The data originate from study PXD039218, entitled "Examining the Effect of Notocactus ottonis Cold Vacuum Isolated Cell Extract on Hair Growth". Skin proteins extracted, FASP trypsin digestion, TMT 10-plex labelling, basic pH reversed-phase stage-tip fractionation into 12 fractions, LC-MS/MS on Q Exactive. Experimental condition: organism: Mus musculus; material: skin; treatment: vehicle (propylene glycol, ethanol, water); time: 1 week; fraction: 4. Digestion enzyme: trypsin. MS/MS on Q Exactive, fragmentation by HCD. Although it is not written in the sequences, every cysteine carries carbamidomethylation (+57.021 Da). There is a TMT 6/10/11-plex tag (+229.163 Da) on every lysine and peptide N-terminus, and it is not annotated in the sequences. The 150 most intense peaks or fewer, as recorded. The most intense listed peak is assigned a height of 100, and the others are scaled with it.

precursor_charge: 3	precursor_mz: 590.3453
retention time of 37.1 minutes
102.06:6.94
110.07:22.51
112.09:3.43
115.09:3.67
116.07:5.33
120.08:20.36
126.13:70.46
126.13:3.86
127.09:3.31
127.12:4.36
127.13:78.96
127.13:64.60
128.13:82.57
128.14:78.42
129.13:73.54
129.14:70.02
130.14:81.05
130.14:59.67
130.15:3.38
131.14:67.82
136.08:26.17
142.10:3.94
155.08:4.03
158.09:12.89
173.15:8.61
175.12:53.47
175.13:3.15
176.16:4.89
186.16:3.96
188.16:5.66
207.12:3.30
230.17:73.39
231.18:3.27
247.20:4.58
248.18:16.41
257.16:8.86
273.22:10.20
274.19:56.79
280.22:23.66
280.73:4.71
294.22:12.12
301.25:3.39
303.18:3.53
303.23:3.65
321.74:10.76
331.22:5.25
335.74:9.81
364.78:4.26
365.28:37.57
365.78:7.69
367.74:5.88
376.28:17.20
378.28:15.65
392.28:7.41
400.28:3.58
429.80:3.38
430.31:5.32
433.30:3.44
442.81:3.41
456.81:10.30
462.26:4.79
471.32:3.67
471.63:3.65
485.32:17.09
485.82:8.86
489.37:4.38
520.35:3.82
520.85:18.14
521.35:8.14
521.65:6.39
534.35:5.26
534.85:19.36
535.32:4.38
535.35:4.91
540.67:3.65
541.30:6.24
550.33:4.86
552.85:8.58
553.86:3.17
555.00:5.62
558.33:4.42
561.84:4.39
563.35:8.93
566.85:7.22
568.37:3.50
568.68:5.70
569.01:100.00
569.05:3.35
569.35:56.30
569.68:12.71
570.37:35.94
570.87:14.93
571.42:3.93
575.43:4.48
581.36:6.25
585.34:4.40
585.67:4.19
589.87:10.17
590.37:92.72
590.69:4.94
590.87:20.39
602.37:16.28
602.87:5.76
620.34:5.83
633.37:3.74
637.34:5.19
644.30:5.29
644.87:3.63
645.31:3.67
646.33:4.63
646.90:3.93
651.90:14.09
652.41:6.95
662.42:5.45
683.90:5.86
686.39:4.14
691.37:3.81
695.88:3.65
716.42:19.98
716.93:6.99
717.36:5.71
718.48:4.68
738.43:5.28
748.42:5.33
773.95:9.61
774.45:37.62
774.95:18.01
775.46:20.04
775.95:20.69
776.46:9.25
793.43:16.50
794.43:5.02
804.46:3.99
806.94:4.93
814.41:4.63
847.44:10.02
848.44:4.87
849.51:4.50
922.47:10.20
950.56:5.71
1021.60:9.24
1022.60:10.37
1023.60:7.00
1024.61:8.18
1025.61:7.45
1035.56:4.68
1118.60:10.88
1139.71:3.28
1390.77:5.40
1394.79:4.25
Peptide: KM[Oxidation]IEGVAYEVR
Probability correct: 0.99
Alternatives: none close
Chemical formula: C73[13C]8H135N17[15N]2O22S
Intensity explained: 56%
Bond coverage: 9 of 10
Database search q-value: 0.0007
Protein: Myosin-binding protein C, slow-type (Mybpc1, A0A571BEN1)
Protein positions: 670-680
Annotation: y(1) = 175.12 | y(2) = 274.19 | y(5) = 637.34 | y(7) = 793.43 | y(8) = 922.47 | y(9) = 1035.56 | b(1) 2+ = 294.22 | b(2) 2+ = 367.74 | b(6) 2+ = 566.85 | b(7) 2+ = 602.37 | b(8) 2+ = 683.90 | b(9) 2+ = 748.42 | y(1)-NH3 = 158.09 | y(2)-NH3 = 257.16 | y(10)-CH4SO = 1118.60 | parent-CH4SO 3+ = 569.01 | E immonium = 102.06 | R-NH3 immonium = 112.09 | Y immonium = 136.08 | tag ion = 230.17 | tag reporter = 126.13 | tag reporter = 126.13 | tag reporter = 127.12 | tag reporter = 127.13 | tag reporter = 127.13 | tag reporter = 128.13 | tag reporter = 128.14 | tag reporter = 129.13 | tag reporter = 129.14 | tag reporter = 130.14 | tag reporter = 130.14 | tag reporter = 130.15 | tag reporter = 131.14 | tag ion iso1 = 231.18 | parent-CH4SO 3+ iso1 = 569.35 | parent-CH4SO 3+ iso2 = 569.68 | b(7) 2+ iso1 = 602.87 | y(7) iso1 = 794.43